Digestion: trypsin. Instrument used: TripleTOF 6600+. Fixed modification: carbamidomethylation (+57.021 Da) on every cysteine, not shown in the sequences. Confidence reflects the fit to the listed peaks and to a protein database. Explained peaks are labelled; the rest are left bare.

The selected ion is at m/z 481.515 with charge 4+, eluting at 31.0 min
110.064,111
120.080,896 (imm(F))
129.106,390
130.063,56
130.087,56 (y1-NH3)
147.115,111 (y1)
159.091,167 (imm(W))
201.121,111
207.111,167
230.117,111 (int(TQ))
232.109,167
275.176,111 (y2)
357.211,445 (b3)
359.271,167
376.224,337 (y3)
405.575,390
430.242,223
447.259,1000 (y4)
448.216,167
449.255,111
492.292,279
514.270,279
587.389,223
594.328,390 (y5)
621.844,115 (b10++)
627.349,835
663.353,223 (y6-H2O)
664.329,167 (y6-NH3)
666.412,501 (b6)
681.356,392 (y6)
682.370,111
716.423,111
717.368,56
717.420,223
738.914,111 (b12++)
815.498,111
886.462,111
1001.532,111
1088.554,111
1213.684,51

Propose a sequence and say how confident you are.
KLDPVIKDWFSFATQK (99%)

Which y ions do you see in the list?
y1, y2, y3, y4, y5 and y6.

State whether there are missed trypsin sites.
The peptide has 2, after K1 and K7.

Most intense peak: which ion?
You are looking at y4 at m/z 447.259, which corresponds to the last 4 residues (ATQK), charge 1+.